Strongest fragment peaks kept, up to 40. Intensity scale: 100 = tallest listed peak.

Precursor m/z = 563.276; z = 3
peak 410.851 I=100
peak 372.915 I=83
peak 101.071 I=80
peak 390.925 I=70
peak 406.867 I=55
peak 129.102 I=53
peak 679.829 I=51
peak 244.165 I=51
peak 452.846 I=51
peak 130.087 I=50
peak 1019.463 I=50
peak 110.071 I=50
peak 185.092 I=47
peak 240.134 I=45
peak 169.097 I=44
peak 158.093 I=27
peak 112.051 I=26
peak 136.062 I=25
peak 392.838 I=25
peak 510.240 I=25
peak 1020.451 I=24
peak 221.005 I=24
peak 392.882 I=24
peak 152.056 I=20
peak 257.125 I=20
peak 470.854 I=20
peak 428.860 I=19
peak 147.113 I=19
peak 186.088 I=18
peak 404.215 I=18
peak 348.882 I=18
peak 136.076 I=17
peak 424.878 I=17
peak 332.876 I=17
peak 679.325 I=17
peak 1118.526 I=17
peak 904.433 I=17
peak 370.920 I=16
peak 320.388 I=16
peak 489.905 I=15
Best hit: TTQPAAVN[Deamidated]GKDAEAGEK
Confidence: 0.90
Modifications: deamidation on N8; Elemental formula: C69H114N20O29; Share of listed intensity explained: 28%; Measured neutral mass: 1686.806 Da; Residues the ladder does not order: T1-Q3, P4-A6, G9-E13, A14-E16
Identified fragments: Imm-Q (101.071), y(1)-H2O (129.102), y(1)-NH3 (130.087), y(1) (147.113), b(2)-H2O (185.092), y(4) (404.215), y(10)^2 (510.240), y(14)^2 (679.325), y(9) (904.433), y(10) (1019.463), y(11) (1118.526)

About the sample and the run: Taxon: Drosophila melanogaster. The proteins had been digested by trypsin. Mass spectrometer: Q Exactive. Fragmentation method: HCD.